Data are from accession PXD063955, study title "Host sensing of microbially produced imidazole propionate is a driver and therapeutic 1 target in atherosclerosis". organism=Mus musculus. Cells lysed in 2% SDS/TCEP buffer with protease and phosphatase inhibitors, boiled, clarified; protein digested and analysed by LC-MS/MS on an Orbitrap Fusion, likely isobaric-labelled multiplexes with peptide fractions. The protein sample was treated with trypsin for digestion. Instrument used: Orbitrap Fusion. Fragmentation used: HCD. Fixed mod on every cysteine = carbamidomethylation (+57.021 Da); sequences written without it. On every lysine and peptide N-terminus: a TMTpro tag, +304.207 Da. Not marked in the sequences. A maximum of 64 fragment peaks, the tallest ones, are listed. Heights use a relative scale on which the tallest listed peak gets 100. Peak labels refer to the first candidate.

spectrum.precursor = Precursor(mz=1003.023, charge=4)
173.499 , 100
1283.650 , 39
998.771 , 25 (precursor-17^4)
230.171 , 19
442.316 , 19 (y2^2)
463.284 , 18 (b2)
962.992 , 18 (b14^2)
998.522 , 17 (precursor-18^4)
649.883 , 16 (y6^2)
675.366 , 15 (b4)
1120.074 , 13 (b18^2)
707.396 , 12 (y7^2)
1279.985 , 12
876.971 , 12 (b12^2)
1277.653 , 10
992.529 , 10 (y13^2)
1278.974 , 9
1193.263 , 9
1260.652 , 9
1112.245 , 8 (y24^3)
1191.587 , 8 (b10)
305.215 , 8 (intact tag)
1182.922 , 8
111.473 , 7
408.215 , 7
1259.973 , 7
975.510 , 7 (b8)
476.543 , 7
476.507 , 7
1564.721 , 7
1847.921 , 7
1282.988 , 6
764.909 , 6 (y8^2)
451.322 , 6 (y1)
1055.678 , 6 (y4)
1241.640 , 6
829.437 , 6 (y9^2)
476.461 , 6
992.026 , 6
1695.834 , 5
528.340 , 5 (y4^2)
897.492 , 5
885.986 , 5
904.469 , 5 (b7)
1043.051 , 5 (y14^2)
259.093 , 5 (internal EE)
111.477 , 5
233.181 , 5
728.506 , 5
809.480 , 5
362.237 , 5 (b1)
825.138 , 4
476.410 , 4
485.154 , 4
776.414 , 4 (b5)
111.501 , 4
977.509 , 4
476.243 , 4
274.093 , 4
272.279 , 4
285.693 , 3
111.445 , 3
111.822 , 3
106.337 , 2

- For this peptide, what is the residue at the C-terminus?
  Lysine [K].

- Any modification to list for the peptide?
  The answer is no.

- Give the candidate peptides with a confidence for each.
  GTPDTGAASEEKGDTAAALEDDNEGDKK 0.99

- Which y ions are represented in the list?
  y1, y2, y4, y6, y7, y8, y9, y13, y14 and y24.